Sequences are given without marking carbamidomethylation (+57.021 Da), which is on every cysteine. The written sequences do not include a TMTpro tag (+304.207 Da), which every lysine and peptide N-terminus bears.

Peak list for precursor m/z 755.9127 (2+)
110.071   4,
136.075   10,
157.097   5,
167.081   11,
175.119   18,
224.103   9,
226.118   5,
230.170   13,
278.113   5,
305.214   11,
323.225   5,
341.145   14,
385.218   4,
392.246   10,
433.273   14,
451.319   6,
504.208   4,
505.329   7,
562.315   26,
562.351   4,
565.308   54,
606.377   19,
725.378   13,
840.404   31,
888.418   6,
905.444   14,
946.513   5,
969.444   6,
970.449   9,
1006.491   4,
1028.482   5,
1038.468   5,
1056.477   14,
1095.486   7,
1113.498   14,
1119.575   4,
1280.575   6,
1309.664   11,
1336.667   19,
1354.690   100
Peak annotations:
- y1, 175.12
- y4, 565.31
- y7, 905.44
- y8, 1006.49
- y9, 1119.58
- b1, 392.25
- b2, 505.33
- b3, 606.38
- b6, 946.51
- y3-NH3, 385.22
- y7-NH3, 888.42
- int. PQD, 341.15
- int. PQDY, 504.21
- Imm-Y, 136.08
- cleaved tag, 305.21
Top hit: SLTPQDYNLR (very strong, 99%)
Mods: only the fixed ones
Chemical formula: C60[13C]7H108N16[15N]2O21
Theoretical neutral mass: 1509.8112 Da
Precursor mass error: -0.2 ppm
Backbone bonds with an ion: 5 of 9
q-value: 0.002
Source protein: Protein PRRC1 (Prrc1, Q3UPH1)
Specificity: one end was not made by the enzyme
Stretches of unproven order: P4-D6, Y7-L9

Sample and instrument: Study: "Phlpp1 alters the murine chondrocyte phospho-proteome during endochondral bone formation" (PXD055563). Origin (species): Mus musculus. Sample details: material: chondrocytes; extract: total protein (unenriched); fraction: 02. The digestion used trypsin. The measurements were made on Orbitrap Fusion Lumos.